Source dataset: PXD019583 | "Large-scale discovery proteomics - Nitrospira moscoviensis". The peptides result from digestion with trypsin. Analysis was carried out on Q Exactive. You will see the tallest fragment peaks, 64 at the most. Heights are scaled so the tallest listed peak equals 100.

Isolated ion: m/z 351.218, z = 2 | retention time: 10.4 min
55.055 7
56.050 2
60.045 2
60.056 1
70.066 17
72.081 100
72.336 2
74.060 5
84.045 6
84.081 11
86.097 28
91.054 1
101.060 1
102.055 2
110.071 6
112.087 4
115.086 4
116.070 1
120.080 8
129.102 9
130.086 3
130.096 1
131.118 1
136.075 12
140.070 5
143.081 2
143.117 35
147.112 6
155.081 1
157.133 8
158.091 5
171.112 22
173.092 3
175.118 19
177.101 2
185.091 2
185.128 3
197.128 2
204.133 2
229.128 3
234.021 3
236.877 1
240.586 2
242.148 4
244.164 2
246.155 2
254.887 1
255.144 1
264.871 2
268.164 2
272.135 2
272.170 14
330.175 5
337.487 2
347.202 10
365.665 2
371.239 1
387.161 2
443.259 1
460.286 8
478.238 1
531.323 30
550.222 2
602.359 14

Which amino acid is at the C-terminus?
Arginine (R)

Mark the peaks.
  175.118 y1
  246.155 y2
  347.202 y3
  460.286 y4
  531.323 y5
  602.359 y6
  171.112 b2
  242.148 b3
  158.091 y1-NH3
  229.128 y2-NH3
  330.175 y3-NH3
  443.259 y4-NH3
  143.117 a2
  115.086 AA-CO internal
  143.081 AA internal
  155.081 TA-H2O internal
  157.133 AL-CO internal
  173.092 TA internal
  185.128 AL internal
  72.081 immonium V
  74.060 immonium T
  86.097 immonium L/I
  112.087 immonium R-NH3

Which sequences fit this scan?
VAALTAR
Assignment confidence: very high, 99%

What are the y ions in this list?
y1, y2, y3, y4, y5 and y6.

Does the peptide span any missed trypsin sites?
There are none.